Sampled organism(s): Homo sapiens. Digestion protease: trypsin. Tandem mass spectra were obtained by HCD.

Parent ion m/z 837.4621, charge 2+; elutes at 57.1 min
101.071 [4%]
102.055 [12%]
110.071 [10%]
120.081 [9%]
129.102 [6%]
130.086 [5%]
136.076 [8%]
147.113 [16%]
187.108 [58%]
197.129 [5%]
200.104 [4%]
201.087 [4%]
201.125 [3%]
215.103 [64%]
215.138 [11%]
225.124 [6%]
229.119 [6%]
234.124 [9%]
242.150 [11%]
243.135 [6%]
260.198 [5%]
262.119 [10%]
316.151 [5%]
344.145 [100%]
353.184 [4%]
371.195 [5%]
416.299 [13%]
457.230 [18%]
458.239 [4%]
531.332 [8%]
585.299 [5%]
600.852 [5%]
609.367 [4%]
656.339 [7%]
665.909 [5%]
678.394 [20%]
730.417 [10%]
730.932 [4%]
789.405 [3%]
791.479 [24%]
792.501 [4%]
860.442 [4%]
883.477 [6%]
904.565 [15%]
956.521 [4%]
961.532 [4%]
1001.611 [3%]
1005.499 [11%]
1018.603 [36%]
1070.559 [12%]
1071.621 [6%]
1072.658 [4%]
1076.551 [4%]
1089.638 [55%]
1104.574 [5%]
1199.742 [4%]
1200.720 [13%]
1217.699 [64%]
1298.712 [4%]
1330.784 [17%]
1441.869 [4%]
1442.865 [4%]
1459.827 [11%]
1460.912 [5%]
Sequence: DVEIQANLLFDRLK
P(correct): 99%
Molecular formula: C75H124N20O23 | Intensity explained: 76% | From protein: Laminin subunit alpha-1 (LAMA1, P25391) | Position in protein: 2073-2086 | Organism: Homo sapiens | Observed mass: 1672.910 Da | Order not fixed by the main ion series: D1-V2, F10-D11
Explained peaks:
101.071 [4%] "imm(Q)"
102.055 [12%] "imm(E)"
110.071 [10%] "?"
120.081 [9%] "imm(F)"
129.102 [6%] "y1-H2O"
130.086 [5%] "y1-NH3"
136.076 [8%] "?"
147.113 [16%] "y1"
187.108 [58%] "a2"
197.129 [5%] "?"
200.104 [4%] "QA internal"
201.087 [4%] "?"
201.125 [3%] "VE-CO internal"
215.103 [64%] "b2"
215.138 [11%] "EI-CO internal"
225.124 [6%] "EI-H2O internal"
229.119 [6%] "VE internal"
234.124 [9%] "?"
242.150 [11%] "IQ internal"
243.135 [6%] "EI internal"
260.198 [5%] "y2"
262.119 [10%] "?"
316.151 [5%] "a3"
344.145 [100%] "b3"
353.184 [4%] "EIQ-H2O internal"
371.195 [5%] "EIQ internal"
416.299 [13%] "y3"
457.230 [18%] "b4"
458.239 [4%] "?"
531.332 [8%] "?"
585.299 [5%] "?"
600.852 [5%] "?"
609.367 [4%] "?"
656.339 [7%] "?"
665.909 [5%] "?"
678.394 [20%] "y5"
730.417 [10%] "y12++"
730.932 [4%] "?"
789.405 [3%] "?"
791.479 [24%] "y6"
792.501 [4%] "?"
860.442 [4%] "?"
883.477 [6%] "?"
904.565 [15%] "y7"
956.521 [4%] "?"
961.532 [4%] "?"
1001.611 [3%] "?"
1005.499 [11%] "?"
1018.603 [36%] "y8"
1070.559 [12%] "?"
1071.621 [6%] "?"
1072.658 [4%] "?"
1076.551 [4%] "?"
1089.638 [55%] "y9"
1104.574 [5%] "?"
1199.742 [4%] "?"
1200.720 [13%] "?"
1217.699 [64%] "y10"
1298.712 [4%] "?"
1330.784 [17%] "y11"
1441.869 [4%] "?"
1442.865 [4%] "?"
1459.827 [11%] "y12"
1460.912 [5%] "?"